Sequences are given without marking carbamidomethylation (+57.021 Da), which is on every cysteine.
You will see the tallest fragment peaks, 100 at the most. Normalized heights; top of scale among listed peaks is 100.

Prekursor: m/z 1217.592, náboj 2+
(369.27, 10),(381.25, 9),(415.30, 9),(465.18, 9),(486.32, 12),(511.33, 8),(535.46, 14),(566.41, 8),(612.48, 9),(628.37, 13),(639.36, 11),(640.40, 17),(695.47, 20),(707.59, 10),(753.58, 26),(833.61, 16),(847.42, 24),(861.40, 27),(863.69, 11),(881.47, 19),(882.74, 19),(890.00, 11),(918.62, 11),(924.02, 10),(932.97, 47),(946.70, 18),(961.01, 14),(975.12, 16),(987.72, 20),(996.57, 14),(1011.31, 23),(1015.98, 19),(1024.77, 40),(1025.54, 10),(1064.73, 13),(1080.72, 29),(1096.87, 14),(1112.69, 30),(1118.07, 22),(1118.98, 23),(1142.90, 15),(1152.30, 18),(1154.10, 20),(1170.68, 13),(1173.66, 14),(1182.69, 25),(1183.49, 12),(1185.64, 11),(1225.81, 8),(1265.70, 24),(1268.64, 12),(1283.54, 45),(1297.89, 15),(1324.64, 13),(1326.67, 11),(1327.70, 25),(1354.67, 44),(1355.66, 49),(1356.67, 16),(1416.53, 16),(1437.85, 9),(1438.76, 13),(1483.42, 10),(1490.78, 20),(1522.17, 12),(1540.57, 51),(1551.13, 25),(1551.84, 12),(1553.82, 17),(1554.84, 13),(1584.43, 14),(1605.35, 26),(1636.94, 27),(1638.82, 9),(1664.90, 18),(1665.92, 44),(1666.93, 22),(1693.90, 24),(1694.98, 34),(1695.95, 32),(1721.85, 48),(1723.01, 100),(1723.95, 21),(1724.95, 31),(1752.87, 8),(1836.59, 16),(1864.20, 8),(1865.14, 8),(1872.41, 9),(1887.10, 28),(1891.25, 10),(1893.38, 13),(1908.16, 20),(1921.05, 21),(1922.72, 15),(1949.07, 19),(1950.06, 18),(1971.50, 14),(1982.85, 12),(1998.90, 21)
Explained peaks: y3 = 381.25, y5 = 639.36, y7 = 881.47, y8 = 996.57, y11 = 1354.67, y14 = 1664.90, y15 = 1721.85, y15^2 = 861.40, y17^2 = 946.70, y18 = 1949.07, y18^2 = 975.12, y19^2 = 1024.77, b4 = 486.32, b11 = 1080.72, b14 = 1438.76, b15 = 1553.82, b3-18 = 369.27, b7-18 = 695.47, b15 isotope = 1554.84, y18 isotope = 1950.06
Rank 1: SLWVGGIGPNVS[Formyl]KDDLEEEFSK
Confidence: probable
Modifications: formylation on S12; Formula: C108H164N26O38; Calculated mass: 2433.1700 Da; Explained intensity: 21%; Bond coverage: 10 of 21; Neutral mass: 2433.169 Da; Residues whose order the peaks leave open: S1-W3, G6-I7, P9-V11, S12-D14, L16-E17, F20-K22

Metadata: The sample material stems from Arabidopsis thaliana. Cleaved with trypsin. Run on LTQ Orbitrap Velos. Fragment tolerance: 0.5 m/z.